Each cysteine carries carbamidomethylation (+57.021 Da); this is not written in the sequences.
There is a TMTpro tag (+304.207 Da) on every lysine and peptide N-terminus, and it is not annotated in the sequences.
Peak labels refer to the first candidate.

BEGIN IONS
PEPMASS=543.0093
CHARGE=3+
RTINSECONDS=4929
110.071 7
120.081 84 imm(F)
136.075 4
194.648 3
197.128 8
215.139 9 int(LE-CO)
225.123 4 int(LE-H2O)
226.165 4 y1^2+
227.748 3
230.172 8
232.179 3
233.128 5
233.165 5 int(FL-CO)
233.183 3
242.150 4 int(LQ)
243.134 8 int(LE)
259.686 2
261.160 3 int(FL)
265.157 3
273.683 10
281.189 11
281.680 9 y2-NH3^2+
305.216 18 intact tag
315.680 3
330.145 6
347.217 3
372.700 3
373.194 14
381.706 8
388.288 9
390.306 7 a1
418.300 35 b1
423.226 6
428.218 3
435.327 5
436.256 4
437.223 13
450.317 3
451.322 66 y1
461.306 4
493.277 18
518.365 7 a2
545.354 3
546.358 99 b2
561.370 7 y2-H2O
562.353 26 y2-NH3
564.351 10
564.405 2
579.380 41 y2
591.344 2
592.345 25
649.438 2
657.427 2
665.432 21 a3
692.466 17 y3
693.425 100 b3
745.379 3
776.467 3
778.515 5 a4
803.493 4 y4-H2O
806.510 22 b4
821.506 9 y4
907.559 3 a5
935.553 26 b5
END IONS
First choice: LQFLELQK
Estimated confidence: near certain
Modifications: only the fixed ones
Theoretical neutral mass: 1626.0002 Da
Mass error: +3.6 ppm
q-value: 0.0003
Protein's organism: Homo sapiens
Observed mass: 1626.006 Da

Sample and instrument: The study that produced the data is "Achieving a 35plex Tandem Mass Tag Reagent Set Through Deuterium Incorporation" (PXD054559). Sample from Homo sapiens. The peptides result from digestion with trypsin. Fragmentation used: HCD.